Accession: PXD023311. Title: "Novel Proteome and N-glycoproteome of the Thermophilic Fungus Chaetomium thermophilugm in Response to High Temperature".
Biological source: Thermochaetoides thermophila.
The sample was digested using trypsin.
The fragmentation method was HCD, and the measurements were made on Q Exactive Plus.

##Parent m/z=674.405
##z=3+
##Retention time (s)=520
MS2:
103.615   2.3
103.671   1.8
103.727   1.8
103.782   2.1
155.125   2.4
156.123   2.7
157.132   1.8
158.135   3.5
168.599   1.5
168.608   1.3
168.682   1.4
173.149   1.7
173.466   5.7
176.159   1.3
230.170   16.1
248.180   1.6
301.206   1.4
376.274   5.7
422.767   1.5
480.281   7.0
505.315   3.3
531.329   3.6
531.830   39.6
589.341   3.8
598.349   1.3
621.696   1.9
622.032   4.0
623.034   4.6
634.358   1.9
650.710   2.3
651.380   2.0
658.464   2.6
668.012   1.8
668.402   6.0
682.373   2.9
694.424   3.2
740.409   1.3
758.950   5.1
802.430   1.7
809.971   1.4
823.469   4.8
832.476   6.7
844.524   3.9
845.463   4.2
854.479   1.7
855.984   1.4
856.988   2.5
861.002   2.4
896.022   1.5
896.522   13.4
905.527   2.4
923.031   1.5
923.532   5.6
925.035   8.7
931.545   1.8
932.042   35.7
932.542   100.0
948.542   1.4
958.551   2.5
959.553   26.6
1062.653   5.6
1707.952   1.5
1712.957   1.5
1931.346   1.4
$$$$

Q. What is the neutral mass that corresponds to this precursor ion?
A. Result 2020.193 Da; calc: (m/z − 1.00728) × 3.

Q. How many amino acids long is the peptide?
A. 10 residues in total.

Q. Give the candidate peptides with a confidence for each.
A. [+229.1629]-AK[+229.1629]GEDAK[+229.1629]EEK[+229.1629] - 0.99

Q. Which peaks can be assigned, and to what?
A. 376.274 y1 +K[+229.1629]; 505.315 y2 +E; 634.358 y3 +E; 1062.653 y5 +AK[+229.1629]; 531.830 y5++; 589.341 y6++ +D; 682.373 y8++ +GE; 861.002 y9++ +K[+229.1629]; 301.206 b1 +[+229.1629]-A; 658.464 b2 +K[+229.1629]; 844.524 b4 +GE; 422.767 b4++; 959.553 b5 +D; 480.281 b5++; 694.424 b7++ +AK[+229.1629]; 758.950 b8++ +E; 823.469 b9++ +E; 668.402 prec-H2O+++; 230.170 tag ion